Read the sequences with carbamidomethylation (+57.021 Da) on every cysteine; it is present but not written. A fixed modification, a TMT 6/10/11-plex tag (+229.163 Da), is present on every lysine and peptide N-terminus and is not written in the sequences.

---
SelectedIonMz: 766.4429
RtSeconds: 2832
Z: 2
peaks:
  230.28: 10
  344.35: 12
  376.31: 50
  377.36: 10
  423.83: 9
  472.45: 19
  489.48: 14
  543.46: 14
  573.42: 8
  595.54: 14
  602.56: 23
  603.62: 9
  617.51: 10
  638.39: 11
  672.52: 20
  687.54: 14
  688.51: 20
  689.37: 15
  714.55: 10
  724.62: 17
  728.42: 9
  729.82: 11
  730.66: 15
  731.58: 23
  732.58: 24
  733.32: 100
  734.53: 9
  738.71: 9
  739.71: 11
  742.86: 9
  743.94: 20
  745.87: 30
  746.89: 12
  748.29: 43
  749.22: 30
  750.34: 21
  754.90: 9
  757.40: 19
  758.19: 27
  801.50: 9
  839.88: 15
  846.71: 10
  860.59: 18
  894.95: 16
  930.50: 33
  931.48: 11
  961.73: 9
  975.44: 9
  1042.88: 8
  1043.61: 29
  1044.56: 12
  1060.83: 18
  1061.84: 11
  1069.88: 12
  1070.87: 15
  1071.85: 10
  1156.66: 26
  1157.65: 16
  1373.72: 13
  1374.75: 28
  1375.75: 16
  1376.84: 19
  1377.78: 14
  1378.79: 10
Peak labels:
y1: 376.31
y2: 489.48
y3: 602.56
y4: 731.58
y5: 860.59
y7: 1060.83
b1: 344.35
b3: 543.46
b4: 672.52
b5: 801.50
b6: 930.50
b7: 1043.61
b8: 1156.66
y4-NH3: 714.55
b2 or y2-NH3: 472.45
p-H2O++: 757.40
y1 isotope: 377.36
y3 isotope: 603.62
b6 isotope: 931.48
b7 isotope: 1044.56
y7 isotope: 1061.84
b8 isotope: 1157.65
Peptide call: NQAEEELIK
Probability: 99%
Lower-ranked matches: none in contention
Modified residues: only the fixed ones
Calculated monoisotopic mass: 1530.8659 Da
Share of listed intensity explained: 36%
Backbone bonds with an ion: 8 of 8
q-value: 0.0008
Protein: Myc box-dependent-interacting protein 1 (Bin1, O08539)
Protein's organism: Mus musculus
Observed mass: 1530.871 Da

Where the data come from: Source species: Mus musculus. Sample details: method: TMT labelled, phosphopeptide enrichment, LC-MS/MS. Peptides were produced with trypsin as the protease. The experiment used CID for fragmentation. Fragment m/z values are accurate only to about 0.5.